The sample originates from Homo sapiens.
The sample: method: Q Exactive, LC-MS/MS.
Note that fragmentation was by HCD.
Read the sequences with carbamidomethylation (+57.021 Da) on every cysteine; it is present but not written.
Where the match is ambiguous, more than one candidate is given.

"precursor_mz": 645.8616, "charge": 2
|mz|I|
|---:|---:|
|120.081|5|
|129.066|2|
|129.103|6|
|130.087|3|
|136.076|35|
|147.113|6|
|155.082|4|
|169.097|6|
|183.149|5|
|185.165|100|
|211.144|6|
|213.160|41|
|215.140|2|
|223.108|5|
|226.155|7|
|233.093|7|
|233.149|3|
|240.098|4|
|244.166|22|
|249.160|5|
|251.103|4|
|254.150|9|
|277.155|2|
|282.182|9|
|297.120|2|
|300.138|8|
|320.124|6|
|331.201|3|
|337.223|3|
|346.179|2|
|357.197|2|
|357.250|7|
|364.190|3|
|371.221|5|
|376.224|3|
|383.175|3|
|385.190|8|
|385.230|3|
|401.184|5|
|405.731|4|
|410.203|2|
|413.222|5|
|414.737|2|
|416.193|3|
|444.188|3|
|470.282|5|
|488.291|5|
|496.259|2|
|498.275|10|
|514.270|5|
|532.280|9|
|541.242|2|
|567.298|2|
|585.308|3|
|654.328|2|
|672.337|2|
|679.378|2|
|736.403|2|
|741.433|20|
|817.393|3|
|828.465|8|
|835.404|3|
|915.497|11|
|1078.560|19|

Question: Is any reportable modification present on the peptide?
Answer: None to report.

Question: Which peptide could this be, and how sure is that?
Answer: VIYSSPGVMLPK, high, 99%

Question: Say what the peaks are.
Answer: [(147.11, "y1"), (244.17, "y2"), (357.25, "y3"), (488.29, "y4"), (741.43, "y7"), (371.22, "y7²⁺"), (828.47, "y8"), (414.74, "y8²⁺"), (915.50, "y9"), (1078.56, "y10"), (213.16, "b2"), (376.22, "b3"), (129.10, "y1-H2O"), (130.09, "y1-NH3"), (226.16, "y2-H2O"), (470.28, "y4-H2O"), (405.73, "y8-H2O²⁺"), (532.28, "b5-H2O"), (185.17, "a2"), (155.08, "PG internal"), (183.15, "LP-CO internal"), (211.14, "LP internal"), (223.11, "YS-CO internal"), (233.09, "YS-H2O internal"), (249.16, "IY-CO internal"), (251.10, "YS internal"), (254.15, "PGV internal"), (277.16, "IY internal"), (346.18, "IYS-H2O internal"), (364.19, "IYS internal"), (385.19, "PGVM internal"), (498.28, "PGVML internal"), (136.08, "imm Y")]

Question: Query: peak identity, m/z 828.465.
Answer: You are looking at y8 at m/z 828.465, which corresponds to the last 8 residues (SPGVMLPK), charge 1+.

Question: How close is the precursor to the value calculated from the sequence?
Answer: The error is +2.6 ppm, given a calculated m/z of 645.8599.